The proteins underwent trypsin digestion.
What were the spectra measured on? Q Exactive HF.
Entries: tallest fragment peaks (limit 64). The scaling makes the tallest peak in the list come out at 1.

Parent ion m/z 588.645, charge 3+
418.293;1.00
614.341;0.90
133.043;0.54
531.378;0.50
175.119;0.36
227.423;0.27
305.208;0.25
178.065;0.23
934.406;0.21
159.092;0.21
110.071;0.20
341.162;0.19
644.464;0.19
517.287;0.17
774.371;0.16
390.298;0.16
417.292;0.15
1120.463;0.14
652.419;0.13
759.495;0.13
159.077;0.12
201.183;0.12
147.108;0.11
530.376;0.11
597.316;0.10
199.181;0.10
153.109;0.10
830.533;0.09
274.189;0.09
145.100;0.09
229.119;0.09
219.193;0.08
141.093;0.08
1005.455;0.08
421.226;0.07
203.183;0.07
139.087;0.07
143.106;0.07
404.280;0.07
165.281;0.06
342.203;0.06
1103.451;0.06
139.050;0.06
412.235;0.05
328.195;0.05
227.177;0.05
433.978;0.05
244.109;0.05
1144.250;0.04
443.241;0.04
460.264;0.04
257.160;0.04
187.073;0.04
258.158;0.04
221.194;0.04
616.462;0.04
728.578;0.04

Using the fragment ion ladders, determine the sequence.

From precursor m/z 588.645 and charge 3+, the neutral mass comes to 1762.913 Da.

Stepping through the y ions from the C-terminus, beginning from water plus a proton (19.018):
y1 175.119: +156.101 = R
y2 274.189: +99.070 = V
y3 460.264: +186.075 = W
y4 517.287: +57.023 = G
y5 614.341: +97.054 = P
y6 774.371: +160.030 = C(+57.02)
y7 934.406: +160.035 = C(+57.02)
y8 1005.455: +71.049 = A
y9 1120.463: +115.008 = a gap consistent with D
Whole peptide (MH+) minus the last y ion: 643.46 = a gap of unknown composition

Series: b; read from: N-terminus; start: a proton (1.007):
b1 418.293: +417.286 = L/I with the terminal +304.21
b2 531.378: +113.085 = L/I
b3 644.464: +113.086 = L/I
b4 759.495: +115.031 = a gap consistent with D
b5 830.533: +71.038 = A

Result: (+304.21)-LLL<115.031>AC(+57.02)C(+57.02)PGWVR, incomplete where a mass is shown. L stands for leucine or isoleucine, which have the same mass.

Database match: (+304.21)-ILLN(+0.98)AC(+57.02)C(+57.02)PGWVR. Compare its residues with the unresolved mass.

115.031: N(+0.98), 115.027 by calculation
Whole peptide: calculated 1762.917 Da, measured 1762.913.

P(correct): 99%
Assignments: 175.119 [y1], 274.189 [y2], 460.264 [y3], 517.287 [y4], 614.341 [y5], 774.371 [y6], 934.406 [y7], 1005.455 [y8], 1120.463 [y9], 418.293 [b1], 531.378 [b2], 644.464 [b3], 759.495 [b4], 830.533 [b5], 257.160 [y2-NH3], 443.241 [y3-NH3], 597.316 [y5-NH3], 1103.451 [y9-NH3], 390.298 [a1], 616.462 [a3], 159.077 [internal N(+0.98)A-CO], 187.073 [internal N(+0.98)A], 199.181 [internal LL-CO], 227.177 [internal LL], 229.119 [internal LN(+0.98)], 244.109 [internal GW], 341.162 [internal PGW], 342.203 [internal LLN(+0.98)], 133.043 [immonium C(cam)], 159.092 [immonium W]